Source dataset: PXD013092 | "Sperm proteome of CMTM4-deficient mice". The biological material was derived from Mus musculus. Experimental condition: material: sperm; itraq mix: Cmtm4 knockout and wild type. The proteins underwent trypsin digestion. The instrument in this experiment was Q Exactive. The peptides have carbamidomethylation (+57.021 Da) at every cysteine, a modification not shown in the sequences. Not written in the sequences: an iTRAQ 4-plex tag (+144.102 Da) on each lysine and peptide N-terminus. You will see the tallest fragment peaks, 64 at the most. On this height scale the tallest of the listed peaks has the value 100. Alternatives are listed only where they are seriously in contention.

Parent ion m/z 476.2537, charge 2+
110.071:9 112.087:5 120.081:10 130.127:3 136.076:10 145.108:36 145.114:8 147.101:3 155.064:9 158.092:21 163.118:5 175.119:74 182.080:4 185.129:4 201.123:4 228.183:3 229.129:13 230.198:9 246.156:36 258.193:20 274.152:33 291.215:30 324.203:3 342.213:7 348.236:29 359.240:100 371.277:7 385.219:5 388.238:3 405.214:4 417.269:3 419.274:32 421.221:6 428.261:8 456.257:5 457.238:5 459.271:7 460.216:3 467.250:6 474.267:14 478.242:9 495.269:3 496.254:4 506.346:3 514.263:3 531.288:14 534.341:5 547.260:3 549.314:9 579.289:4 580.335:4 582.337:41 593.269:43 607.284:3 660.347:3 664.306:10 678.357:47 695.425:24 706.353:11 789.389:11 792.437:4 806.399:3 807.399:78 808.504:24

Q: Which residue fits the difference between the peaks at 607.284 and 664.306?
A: The spacing comes out at 57.022. That corresponds to glycine (G), residue mass 57.021.

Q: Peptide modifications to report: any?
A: No, none.

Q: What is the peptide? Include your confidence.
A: EEGFGLR (95%)

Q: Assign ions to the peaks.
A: 112.09: R-NH3 immonium | 120.08: F immonium | 145.11: tag ion | 158.09: y1-NH3 | 175.12: y1 | 246.16: a1 | 274.15: b1 | 460.22: b3 | 467.25: prec-H2O++ | 549.31: y5 | 579.29: a4 | 607.28: b4 | 660.35: y6-H2O | 664.31: b5 | 678.36: y6

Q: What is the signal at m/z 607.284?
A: The peak at m/z 607.284 is b4: the first 4 residues (EEGF), charge 1+.

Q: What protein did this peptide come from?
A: Actin-histidine N-methyltransferase (Setd3, Q91WC0), residues 103 to 109.

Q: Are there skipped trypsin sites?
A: None present.

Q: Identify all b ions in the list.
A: b1, b3, b4 and b5.